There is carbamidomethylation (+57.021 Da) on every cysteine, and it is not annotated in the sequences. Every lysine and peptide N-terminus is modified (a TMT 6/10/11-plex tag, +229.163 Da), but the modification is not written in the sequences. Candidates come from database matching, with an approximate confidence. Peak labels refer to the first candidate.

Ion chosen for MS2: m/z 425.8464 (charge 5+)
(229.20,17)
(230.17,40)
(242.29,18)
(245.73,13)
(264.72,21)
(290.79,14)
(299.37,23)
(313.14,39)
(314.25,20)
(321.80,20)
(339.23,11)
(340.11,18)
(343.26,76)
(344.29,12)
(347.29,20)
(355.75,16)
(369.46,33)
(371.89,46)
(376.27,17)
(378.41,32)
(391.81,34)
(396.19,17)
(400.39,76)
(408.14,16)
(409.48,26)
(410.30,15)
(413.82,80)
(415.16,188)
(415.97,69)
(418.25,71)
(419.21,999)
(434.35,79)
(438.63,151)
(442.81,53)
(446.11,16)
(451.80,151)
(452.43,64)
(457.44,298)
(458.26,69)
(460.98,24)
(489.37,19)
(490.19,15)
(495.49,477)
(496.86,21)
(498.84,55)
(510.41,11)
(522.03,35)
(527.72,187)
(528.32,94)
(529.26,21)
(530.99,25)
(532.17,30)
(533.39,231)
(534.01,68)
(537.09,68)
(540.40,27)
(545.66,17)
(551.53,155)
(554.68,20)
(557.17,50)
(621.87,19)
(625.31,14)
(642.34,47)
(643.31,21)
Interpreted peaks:
ion	m/z
y(8)+++	415.16
y(10)+++	495.49
y(11)+++	533.39
b(1)	343.26
b(2)	457.44
b(3)	528.32
b(4)	642.34
y(9)-H2O+++	451.80
b(2) 13C	458.26
b(3) 13C	529.26
b(4) 13C	643.31
Leading candidate: INANLQHLHLDHNK
Reliability: 0.99
Modifications: only the fixed ones | Share of listed intensity explained: 35% | Bonds covered: 5 of 13 | Protein match: Keratocan (Kera, O35367) | Precursor neutral mass: 2124.196 Da | Order not shown by the fragments: L5-Q6, H7-K14

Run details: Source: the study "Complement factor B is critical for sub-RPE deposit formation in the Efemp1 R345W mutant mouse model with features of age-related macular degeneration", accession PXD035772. The sample was prepared from Mus musculus. The proteins underwent trypsin digestion. Recorded with CID fragmentation (instrument: Orbitrap Fusion Lumos). Low-resolution MS/MS; allow 0.5 m/z on fragment masses.